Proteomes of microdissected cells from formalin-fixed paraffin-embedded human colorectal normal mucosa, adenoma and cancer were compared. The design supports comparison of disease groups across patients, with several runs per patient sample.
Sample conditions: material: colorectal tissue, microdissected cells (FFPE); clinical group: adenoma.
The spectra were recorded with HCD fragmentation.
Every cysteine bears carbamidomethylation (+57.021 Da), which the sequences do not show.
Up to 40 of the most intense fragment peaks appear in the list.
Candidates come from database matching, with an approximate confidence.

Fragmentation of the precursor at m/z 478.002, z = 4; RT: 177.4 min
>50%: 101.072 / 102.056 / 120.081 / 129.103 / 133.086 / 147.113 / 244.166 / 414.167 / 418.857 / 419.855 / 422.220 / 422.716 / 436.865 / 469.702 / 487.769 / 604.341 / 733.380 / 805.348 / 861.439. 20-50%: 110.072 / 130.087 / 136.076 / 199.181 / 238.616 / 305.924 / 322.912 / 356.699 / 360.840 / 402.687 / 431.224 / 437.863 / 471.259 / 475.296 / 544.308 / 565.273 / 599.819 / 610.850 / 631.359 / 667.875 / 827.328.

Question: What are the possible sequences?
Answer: QLHDAQELLQEETRAK
Confidence in the match: secure, 99%

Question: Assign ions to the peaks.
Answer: 101.07 (a1) | 102.06 (immonium E) | 110.07 (immonium H) | 129.10 (y1-H2O) | 130.09 (y1-NH3) | 147.11 (y1) | 238.62 (b4-H2O++) | 402.69 (b7-H2O++) | 422.22 (y7-H2O++) | 422.72 (y7-NH3++) | 431.22 (y7++) | 475.30 (y4) | 487.77 (y8++) | 544.31 (y9++) | 565.27 (b5) | 599.82 (y10-H2O++) | 604.34 (y5) | 733.38 (y6) | 805.35 (b7-NH3) | 861.44 (y7)

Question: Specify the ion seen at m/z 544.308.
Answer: The annotation at m/z 544.308 is y9++, which stands for the last 9 residues (LLQEETRAK), charge 2+.